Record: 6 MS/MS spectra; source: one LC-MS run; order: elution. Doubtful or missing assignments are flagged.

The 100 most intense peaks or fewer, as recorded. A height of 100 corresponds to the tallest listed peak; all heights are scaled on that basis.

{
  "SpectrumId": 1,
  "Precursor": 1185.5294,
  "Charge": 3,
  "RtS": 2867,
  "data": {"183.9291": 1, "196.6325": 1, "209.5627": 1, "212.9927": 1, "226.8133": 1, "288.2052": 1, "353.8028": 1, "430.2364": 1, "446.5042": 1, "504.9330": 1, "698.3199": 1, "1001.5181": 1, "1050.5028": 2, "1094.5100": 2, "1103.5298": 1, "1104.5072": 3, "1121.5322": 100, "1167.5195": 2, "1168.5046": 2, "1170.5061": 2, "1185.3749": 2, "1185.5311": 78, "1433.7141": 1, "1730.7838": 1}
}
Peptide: unknown

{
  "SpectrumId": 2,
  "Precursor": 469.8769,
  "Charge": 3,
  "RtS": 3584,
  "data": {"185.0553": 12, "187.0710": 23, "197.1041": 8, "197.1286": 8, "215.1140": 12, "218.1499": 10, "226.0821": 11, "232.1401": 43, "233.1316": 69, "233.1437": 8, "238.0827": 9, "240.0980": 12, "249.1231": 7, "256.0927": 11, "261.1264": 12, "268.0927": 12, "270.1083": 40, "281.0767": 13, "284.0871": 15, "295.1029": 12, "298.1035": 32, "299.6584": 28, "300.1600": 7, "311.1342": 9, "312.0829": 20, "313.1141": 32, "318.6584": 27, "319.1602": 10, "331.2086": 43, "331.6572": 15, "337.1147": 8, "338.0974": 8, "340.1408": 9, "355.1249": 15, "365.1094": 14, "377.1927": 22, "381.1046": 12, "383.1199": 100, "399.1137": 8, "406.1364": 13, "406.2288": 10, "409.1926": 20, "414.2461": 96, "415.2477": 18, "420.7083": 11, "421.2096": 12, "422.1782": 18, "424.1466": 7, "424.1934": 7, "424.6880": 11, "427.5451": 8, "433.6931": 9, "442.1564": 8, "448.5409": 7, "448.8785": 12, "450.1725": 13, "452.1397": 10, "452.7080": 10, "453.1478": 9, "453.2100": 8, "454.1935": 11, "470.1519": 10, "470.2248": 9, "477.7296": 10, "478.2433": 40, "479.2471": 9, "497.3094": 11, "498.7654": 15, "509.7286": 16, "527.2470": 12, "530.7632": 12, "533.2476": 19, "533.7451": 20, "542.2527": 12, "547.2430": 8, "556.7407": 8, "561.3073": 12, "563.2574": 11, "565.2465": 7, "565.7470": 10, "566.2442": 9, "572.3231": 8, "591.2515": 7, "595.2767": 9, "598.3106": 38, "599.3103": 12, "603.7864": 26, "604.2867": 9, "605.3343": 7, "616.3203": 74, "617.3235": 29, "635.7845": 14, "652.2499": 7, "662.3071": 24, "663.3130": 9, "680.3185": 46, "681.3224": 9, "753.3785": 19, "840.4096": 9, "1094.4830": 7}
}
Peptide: not identified

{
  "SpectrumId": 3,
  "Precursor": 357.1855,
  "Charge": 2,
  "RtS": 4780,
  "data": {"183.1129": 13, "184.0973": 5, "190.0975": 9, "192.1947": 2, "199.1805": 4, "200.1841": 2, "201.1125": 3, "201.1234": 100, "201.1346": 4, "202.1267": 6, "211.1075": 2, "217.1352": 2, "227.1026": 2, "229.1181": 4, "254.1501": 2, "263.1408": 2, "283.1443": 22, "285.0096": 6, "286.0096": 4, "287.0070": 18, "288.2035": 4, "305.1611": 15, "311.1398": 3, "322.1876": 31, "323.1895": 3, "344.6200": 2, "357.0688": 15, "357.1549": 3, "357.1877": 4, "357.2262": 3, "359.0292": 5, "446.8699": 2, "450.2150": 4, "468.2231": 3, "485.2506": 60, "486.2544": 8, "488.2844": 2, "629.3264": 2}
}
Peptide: none found

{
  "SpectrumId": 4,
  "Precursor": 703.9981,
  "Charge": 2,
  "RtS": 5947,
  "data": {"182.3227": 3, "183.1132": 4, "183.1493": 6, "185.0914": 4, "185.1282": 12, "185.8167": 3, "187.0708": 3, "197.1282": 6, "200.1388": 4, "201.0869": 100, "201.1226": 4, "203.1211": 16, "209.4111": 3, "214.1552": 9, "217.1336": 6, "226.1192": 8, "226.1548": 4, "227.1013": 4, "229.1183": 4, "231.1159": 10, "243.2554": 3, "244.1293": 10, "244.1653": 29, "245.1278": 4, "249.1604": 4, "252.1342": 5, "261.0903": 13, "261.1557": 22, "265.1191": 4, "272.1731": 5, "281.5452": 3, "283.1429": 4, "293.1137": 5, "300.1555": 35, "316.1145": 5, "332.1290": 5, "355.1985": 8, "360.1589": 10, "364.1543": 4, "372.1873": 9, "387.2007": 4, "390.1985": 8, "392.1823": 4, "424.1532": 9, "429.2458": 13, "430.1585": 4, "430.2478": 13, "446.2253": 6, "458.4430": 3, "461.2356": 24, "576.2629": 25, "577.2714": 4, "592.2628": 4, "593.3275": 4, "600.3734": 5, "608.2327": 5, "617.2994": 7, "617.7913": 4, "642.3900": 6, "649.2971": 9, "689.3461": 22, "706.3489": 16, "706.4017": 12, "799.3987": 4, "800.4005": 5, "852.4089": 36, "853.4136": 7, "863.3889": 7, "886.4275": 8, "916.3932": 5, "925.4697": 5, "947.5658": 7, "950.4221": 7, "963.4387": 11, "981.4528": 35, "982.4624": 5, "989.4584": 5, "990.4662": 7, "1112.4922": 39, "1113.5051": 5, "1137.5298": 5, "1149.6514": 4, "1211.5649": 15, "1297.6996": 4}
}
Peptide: unidentified

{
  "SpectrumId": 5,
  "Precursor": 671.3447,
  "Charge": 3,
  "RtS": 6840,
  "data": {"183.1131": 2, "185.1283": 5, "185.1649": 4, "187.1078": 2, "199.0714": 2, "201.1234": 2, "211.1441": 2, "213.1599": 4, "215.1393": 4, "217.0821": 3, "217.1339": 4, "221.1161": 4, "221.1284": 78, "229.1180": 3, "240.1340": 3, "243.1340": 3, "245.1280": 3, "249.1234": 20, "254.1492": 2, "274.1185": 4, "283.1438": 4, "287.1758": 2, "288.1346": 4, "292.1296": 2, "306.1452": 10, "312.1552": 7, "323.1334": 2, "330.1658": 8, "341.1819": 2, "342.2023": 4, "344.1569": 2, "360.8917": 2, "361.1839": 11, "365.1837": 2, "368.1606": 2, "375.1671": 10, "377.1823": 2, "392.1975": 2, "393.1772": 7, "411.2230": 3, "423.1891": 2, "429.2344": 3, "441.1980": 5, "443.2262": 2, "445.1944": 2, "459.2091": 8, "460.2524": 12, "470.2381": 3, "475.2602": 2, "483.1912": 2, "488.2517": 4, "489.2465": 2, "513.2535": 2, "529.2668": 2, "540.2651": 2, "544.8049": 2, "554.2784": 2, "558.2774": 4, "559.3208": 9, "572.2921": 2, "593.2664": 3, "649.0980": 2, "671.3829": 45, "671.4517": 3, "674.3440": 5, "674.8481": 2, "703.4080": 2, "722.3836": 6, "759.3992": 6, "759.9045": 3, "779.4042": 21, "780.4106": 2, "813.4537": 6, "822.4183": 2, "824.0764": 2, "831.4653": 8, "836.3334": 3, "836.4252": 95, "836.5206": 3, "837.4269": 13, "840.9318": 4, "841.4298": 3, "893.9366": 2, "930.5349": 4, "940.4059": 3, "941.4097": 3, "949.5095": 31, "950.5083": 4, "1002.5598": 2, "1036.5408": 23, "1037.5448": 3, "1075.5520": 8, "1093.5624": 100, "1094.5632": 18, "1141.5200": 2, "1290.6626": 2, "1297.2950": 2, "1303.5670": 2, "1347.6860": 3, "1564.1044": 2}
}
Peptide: no confident match
Several fragments fit a peptide of similar m/z: TFGSLGGYVVGER (2+, m/z 671.34): b2 249.1234, b3 306.1452, y3 361.1839, b4 393.1772, y4 460.2524, y5 559.3208, y6 722.3836, y7 779.4042, y8 836.4252, y9 949.5095, y10 1036.5408, y11 1093.5624

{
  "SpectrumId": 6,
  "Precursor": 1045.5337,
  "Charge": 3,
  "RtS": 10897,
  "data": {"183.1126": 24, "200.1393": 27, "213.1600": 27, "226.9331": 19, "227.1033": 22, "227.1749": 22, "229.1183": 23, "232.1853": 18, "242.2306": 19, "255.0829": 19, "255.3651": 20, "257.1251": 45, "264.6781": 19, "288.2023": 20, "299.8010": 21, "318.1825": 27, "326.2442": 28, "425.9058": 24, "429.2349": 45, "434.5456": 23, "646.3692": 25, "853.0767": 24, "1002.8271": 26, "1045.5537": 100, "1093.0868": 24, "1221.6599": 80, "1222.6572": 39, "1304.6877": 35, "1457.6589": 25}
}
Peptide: not identified

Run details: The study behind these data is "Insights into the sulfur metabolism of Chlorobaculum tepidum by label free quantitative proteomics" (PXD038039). Material from Chlorobaculum tepidum TLS was analysed. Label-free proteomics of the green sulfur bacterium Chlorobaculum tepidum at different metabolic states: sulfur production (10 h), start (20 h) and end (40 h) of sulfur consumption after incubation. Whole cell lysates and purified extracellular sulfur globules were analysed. Recorded for this sample: material: whole cell lysate; time: 40 hours post incubation. Protease for the digest: trypsin. Fragmented using HCD.